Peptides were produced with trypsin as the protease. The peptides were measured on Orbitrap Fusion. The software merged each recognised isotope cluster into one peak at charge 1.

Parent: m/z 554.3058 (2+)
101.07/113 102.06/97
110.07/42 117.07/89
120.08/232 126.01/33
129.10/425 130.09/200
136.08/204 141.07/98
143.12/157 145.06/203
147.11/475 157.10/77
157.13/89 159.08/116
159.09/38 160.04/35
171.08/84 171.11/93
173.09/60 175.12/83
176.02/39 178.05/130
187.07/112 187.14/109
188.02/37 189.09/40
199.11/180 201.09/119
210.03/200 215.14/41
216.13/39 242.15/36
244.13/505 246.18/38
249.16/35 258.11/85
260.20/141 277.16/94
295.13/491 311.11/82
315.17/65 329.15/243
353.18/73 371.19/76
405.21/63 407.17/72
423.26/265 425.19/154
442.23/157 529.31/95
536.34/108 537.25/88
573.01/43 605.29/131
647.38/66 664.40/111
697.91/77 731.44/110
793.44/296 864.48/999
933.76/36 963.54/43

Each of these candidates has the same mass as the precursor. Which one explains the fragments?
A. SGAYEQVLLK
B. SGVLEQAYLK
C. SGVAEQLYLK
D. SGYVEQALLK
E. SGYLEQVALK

SGVAEQLYLK, labeled C. Matched b and y ion counts: 4 for A, 7 for B, 11 for C, 4 for D and 4 for E.

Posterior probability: 99%
Assigned peaks: y7 (864.48) | b3 (244.13) | y1 (147.11) | y1-H2O (129.10) | y6 (793.44) | y3 (423.26) | internal-AEQ (329.15) | Imm-Y (136.08) | b2 (145.06) | y1-NH3 (130.09) | internal-VA-CO (143.12) | internal-AEQL (442.23) | y2 (260.20) | internal-AE (201.09) | Imm-Q (101.07) | y5 (664.40) | y4 (536.34) | Imm-E (102.06) | internal-LY (277.16) | internal-VA (171.11) | a2 (117.07) | internal-EQ (258.11) | internal-GV (157.10) | internal-EQL (371.19) | internal-EQL-H2O (353.18) | y5-NH3 (647.38) | b4 (315.17) | internal-AE-CO (173.09) | y8 (963.54) | a3 (216.13) | internal-QL (242.15) | internal-LY-CO (249.16)